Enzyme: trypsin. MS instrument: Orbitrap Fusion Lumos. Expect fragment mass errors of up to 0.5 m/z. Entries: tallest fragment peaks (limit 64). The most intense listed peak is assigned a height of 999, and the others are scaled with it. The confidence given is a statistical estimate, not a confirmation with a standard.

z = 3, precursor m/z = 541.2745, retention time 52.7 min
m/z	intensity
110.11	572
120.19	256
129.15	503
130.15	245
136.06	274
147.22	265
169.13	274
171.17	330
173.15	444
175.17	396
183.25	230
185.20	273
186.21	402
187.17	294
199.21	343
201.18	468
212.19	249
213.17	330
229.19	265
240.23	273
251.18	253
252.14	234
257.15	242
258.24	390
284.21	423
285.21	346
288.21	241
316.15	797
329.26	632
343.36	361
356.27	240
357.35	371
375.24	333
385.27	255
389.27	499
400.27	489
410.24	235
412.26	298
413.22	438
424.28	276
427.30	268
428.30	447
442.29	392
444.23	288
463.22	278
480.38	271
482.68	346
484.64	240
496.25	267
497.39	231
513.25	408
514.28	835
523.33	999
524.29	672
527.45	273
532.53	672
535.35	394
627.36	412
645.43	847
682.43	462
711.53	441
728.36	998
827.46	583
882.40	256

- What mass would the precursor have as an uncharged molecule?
  It comes to 1620.802 Da, via (m/z − 1.00728) × 3.

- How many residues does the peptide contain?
  15 amino acid residues.

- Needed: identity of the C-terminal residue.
  R = arginine.

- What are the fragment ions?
  110.11: immonium H, 169.13: b2-NH3, 175.17: y1, 186.21: b2, 329.26: y3, 400.27: y4, 412.26: b4-H2O, 482.68: y9++, 496.25: y5-H2O, 514.28: y5, 535.35: prec-H2O+++, 627.36: y6, 645.43: y12++, 728.36: y7, 827.46: y8

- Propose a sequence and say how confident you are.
  QGM(ox)PDLHVTLNAPGR, probability 99%